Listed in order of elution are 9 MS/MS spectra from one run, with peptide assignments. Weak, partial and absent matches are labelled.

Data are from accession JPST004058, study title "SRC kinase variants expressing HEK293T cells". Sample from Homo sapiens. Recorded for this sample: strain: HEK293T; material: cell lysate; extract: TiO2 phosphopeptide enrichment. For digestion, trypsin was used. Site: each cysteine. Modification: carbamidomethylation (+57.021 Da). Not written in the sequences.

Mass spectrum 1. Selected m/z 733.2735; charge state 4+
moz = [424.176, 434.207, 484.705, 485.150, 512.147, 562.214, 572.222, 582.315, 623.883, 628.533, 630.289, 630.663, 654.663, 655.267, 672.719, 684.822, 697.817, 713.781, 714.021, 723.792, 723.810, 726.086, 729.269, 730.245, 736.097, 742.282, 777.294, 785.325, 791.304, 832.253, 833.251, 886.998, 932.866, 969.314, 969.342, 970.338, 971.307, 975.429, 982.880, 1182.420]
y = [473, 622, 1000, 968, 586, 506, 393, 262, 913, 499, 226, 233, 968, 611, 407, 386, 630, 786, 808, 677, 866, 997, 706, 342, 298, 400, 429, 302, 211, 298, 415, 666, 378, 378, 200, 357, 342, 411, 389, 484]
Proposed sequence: DRDY[Phospho]SDHPSGGSYRDSYESY[Phospho]GNSR 25%; DRDY[Phospho]SDHPSGGSY[Phospho]RDSYESYGNSR 15%; DRDY[Phospho]SDHPSGGSYRDSY[Phospho]ESYGNSR 15%; something else 45%
Annotated peaks for the leading candidate: 887.00 y22 3+; 932.87 y16 2+; 969.31 b7; 832.25 b6

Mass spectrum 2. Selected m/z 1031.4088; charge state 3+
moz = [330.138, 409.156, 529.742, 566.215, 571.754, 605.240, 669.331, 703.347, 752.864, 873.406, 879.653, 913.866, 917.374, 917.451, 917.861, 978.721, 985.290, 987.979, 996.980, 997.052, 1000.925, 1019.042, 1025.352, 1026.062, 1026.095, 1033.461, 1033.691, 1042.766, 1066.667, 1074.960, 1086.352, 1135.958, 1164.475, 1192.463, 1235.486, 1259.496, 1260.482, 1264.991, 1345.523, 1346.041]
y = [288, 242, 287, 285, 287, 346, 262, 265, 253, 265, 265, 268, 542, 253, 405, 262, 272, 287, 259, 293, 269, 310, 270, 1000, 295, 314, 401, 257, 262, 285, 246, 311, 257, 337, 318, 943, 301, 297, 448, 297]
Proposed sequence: SGGNSYGSGGASYNPGSHGGY[Phospho]GGGSGGGSSYQGK 35%; SGGNSYGSGGASYNPGSHGGYGGGSGGGSSY[Phospho]QGK 10%; SGGNSYGSGGASYNPGSHGGYGGGS[Phospho]GGGSSYQGK 5%; something else 50%
Annotated peaks for the leading candidate: 1259.50 b14; 917.37 y20 2+; 1345.52 y29 2+; 605.24 b7-H2O; 1235.49 y27 2+; 566.22 b6; 669.33 y6

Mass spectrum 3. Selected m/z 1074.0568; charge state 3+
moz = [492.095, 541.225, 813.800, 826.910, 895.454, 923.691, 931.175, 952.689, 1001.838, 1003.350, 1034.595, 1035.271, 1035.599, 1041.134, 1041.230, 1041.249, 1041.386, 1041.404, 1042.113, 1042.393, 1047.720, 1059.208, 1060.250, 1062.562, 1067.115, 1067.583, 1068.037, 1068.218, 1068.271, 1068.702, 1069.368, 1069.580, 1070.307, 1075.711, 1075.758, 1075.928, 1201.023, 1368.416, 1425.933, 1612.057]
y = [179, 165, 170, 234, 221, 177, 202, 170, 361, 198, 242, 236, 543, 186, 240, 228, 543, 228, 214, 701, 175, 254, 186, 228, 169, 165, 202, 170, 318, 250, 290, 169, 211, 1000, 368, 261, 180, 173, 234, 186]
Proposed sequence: HNQGDS[Phospho]DDDVEETHPMDGNDSDY[Phospho]DPKK 35%; HNQGDS[Phospho]DDDVEETHPMDGNDS[Phospho]DYDPKK 10%; something else 55%
Annotated peaks for the leading candidate: 1041.39 prec-H3PO4 3+; 1001.84 b17 2+; 1068.04 prec-H2O 3+

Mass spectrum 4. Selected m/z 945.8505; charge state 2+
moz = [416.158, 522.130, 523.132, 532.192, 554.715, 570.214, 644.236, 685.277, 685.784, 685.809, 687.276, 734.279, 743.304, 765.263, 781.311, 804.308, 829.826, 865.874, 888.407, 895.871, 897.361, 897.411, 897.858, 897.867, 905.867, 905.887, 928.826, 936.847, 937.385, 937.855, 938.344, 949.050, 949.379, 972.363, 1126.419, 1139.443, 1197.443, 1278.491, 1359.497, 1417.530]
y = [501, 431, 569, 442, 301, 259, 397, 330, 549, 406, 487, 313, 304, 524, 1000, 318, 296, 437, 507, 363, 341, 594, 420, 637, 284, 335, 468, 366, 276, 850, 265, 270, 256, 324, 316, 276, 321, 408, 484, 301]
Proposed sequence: YY[Phospho]DSRPGGYGYGY[Phospho]GR 50%; Y[Phospho]YDSRPGGYGYGY[Phospho]GR 25%; something else 25%
Annotated peaks for the leading candidate: 685.78 y12 2+ isotope; 765.26 b5; 1359.50 b11; 532.19 y4; 522.13 b3; 936.85 prec-H2O 2+; 685.28 y12 2+; 972.36 y8; 1126.42 y10; 734.28 y13-NH3 2+; 570.21 b9 2+

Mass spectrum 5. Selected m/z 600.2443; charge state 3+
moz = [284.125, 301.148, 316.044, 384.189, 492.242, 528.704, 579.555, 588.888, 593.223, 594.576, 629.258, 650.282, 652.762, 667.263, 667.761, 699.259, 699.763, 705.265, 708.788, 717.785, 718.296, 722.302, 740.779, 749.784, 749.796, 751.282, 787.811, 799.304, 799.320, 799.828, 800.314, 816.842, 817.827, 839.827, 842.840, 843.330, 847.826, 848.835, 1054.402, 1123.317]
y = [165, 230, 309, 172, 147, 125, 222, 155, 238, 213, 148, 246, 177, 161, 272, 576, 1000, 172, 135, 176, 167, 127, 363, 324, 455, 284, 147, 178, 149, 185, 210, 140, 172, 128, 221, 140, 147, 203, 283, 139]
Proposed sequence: NSVTPDMMEEM[Oxidation]Y[Phospho]KK 50%; NSVTPDMM[Oxidation]EEMY[Phospho]KK 35%; something else 15%
Annotated peaks for the leading candidate: 699.26 y10 2+; 740.78 y11-H2O 2+; 749.78 y11 2+; 1054.40 y7; 593.22 y8 2+; 301.15 b3; 842.84 y13 2+; 594.58 prec-NH3 3+; 799.83 y12 2+ isotope; 717.79 y11-CH4SO 2+; 384.19 b4-H2O; 284.13 b3-NH3; 667.26 y10-CH4SO 2+; 799.32 y12 2+

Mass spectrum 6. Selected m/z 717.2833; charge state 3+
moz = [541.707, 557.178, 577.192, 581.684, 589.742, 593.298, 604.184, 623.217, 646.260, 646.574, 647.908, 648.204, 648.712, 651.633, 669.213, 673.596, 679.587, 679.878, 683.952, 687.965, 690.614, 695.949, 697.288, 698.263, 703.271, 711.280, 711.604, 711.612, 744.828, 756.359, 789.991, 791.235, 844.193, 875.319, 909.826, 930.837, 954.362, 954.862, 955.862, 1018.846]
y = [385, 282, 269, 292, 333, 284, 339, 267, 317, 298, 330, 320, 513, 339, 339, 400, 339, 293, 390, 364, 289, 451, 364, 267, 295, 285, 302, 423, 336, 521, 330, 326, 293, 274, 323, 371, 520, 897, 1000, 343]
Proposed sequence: LEY[Phospho]NY[Phospho]NSHNVYIM[Oxidation]ADK 75%; LEYNY[Phospho]NS[Phospho]HNVYIM[Oxidation]ADK 5%; something else 20%
Annotated peaks for the leading candidate: 954.86 y14 2+ isotope; 756.36 y6; 954.36 y14 2+; 695.95 prec-CH4SO 3+; 711.61 prec-H2O 3+ isotope; 679.59 y15 3+; 648.20 b9 2+; 711.60 prec-NH3 3+; 711.28 prec-H2O 3+; 593.30 y5

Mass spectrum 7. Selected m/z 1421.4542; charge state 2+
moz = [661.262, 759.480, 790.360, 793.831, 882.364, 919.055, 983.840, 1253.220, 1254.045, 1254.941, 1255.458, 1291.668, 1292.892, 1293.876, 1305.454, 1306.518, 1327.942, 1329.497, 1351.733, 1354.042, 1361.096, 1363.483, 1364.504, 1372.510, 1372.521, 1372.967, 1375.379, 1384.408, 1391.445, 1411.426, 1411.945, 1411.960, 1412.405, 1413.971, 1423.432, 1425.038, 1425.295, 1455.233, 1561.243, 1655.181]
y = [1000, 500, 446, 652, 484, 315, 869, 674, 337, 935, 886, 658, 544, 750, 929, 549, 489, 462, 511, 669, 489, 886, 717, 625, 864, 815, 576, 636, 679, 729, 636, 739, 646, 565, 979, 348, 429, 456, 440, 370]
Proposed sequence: no confident match

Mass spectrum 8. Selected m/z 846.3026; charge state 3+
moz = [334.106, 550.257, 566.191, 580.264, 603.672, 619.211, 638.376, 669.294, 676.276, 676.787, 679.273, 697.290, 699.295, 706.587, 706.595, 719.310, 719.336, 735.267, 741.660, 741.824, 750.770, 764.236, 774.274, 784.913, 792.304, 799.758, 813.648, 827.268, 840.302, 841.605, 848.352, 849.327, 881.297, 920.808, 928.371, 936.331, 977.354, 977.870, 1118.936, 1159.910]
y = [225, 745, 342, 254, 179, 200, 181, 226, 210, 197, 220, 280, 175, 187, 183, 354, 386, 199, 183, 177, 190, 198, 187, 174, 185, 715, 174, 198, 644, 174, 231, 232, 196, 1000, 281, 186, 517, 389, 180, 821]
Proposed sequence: SMDSYLNQSY[Phospho]GMDNHS[Phospho]GGGGGSR 35%; SMDSYLNQSYGMDNHS[Phospho]GGGGGS[Phospho]R 10%; SMDSYLNQSY[Phospho]GMDNHSGGGGGS[Phospho]R 5%; something else 50%
Annotated peaks for the leading candidate: 920.81 y17 2+; 1159.91 y21 2+; 799.76 y15 2+; 840.30 prec-H2O 3+; 977.35 y18 2+; 566.19 b5-H2O; 928.37 y18-H3PO4 2+; 697.29 b6; 669.29 a6; 334.11 b3; 679.27 b6-H2O; 735.27 y20 3+; 750.77 y15-H3PO4 2+; 813.65 prec-H3PO4 3+

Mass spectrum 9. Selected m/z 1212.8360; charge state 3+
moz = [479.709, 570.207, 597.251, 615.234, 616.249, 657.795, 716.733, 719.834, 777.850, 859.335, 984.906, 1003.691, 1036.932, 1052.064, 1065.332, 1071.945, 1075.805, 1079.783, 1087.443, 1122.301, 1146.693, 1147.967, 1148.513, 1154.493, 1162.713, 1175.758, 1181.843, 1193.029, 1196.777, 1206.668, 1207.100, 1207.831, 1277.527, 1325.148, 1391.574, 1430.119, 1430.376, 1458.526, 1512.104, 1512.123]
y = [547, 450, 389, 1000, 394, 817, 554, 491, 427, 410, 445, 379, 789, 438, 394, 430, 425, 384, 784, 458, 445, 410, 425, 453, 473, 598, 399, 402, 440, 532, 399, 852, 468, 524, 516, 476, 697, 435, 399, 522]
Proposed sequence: [Gln->pyro-Glu]-QGSGSSQPM[Oxidation]EVQEGYGFGSGDDPY[Phospho]SSAEPHVSGVK 45%; something else 55%
Annotated peaks: 615.23 b7; 1036.93 y20 2+; 1087.44 b11; 859.34 b9